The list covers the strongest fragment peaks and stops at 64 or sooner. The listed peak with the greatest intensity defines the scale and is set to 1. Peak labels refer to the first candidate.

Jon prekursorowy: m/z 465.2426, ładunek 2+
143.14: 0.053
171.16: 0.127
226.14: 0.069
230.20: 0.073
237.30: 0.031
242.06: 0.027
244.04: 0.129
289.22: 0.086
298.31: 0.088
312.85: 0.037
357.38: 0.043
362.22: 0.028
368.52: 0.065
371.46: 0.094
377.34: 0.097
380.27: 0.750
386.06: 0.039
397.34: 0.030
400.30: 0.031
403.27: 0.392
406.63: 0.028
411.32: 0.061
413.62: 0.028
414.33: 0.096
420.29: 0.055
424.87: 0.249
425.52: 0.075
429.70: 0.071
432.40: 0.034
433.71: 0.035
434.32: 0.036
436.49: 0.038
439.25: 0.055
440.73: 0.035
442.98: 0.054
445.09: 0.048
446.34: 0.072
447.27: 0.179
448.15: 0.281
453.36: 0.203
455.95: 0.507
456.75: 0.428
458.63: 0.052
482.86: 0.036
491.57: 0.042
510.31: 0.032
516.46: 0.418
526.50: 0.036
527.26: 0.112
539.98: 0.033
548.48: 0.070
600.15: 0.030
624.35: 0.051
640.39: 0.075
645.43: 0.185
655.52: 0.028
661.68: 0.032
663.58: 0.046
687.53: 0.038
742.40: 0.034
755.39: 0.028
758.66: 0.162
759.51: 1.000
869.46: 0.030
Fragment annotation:
a2 143.14
b2 171.16
y2 289.22
y6-H2O 2+ 371.46
y6 2+ 380.27
b4-NH3 397.34
y3 403.27
b4 414.33
prec-H2O 2+ 455.95
b5-NH3 510.31
y4 516.46
b5 527.26
b6-NH3 624.35
y5 645.43
y6-NH3 742.40
b7 755.39
y6 759.51
Putative peptide: AVNELNNR
Estimated probability: 0.99
Modified residues: none; Precursor error: -2.1 ppm; Intensity explained: 53%; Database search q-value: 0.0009

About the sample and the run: Species of origin: Magallana gigas. Recorded for this sample: material: gill mitochondria. The sample was digested using trypsin. Frag. method: CID. Expect fragment mass errors of up to 0.5 m/z.